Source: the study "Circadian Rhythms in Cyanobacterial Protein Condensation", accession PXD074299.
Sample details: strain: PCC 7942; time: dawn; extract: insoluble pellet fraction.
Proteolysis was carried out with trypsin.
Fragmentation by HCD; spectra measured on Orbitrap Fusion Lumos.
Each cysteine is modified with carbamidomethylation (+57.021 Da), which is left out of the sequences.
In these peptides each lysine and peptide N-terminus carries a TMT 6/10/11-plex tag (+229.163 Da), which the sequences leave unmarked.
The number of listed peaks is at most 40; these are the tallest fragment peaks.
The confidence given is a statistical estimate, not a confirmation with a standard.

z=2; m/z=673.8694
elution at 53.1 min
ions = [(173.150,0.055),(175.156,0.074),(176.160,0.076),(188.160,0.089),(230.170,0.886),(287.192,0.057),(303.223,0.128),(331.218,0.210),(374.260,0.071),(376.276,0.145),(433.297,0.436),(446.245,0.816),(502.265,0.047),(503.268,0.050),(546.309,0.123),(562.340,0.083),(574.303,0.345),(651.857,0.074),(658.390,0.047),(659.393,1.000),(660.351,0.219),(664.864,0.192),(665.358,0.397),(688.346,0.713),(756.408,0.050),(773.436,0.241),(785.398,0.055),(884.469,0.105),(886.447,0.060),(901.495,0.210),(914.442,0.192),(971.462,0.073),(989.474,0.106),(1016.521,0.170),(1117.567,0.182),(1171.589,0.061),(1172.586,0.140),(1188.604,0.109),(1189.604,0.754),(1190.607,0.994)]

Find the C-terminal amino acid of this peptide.
The residue is lysine (K).

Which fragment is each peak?
376.276: y1 +K, 433.297: y2 +G, 562.340: y3 +E, 659.393: y4 +P, 773.436: y5 +N, 901.495: y6 +Q, 1016.521: y7 +D, 331.218: b1 +T, 446.245: b2 +D, 574.303: b3 +Q, 688.346: b4 +N, 785.398: b5 +P, 914.442: b6 +E, 971.462: b7 +G, 756.408: y5-NH3, 884.469: y6-NH3, 303.223: a1, 546.309: a3, 660.351: a4, 886.447: a6, 664.864: p-H2O^2+, 665.358: p-NH3^2+, 230.170: cleaved tag

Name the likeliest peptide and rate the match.
TDQNPEGK (99%)

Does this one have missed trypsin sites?
No missed sites.

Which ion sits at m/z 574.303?
At m/z 574.303 the ion is b3, which denotes the first 3 residues (TDQ), charge 1+.

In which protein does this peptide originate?
Chaperone protein ClpB 1 (clpB1, P53533), residues 152 to 159; it is shared, with other genes numbering 1.

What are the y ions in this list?
y1, y2, y3, y4, y5, y6 and y7.